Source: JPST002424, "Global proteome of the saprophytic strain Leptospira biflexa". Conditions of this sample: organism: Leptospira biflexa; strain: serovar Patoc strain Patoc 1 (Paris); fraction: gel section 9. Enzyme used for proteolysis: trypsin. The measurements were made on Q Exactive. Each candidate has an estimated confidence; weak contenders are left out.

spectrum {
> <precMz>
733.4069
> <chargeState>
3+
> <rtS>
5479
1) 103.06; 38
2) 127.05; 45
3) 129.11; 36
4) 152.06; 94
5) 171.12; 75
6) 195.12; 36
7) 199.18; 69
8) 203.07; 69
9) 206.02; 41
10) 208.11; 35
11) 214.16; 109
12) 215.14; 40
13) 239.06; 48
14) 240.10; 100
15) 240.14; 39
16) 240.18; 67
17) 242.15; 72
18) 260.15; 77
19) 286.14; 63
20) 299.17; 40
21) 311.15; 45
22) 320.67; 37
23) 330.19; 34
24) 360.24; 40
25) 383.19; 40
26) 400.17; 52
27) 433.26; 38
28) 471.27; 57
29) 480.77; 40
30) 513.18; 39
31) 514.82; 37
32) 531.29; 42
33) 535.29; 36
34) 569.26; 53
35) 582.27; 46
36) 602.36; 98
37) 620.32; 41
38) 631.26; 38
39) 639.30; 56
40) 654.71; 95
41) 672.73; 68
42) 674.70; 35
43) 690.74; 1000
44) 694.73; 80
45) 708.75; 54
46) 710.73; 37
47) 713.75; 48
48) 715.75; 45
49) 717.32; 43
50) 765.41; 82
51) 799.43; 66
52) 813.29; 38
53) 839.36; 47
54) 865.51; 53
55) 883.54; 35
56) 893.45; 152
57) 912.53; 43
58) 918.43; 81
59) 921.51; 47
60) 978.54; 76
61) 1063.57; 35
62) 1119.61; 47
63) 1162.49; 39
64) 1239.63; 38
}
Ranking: {"LVGDHEIEIIGTGVYPSTGIK": "90%"}
Molecular formula: C99H160N24O32; Calculated monoisotopic mass: 2197.1630 Da; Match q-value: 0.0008; Stretches of unproven order: L1-E8, G11-T12, G13-V14, P16-K21
Fragment ions:
  602.36 y6
  765.41 y7
  921.51 y9
  893.45 b8
  1119.61 b10
  129.11 y1-H2O
  531.29 y11-H2O^2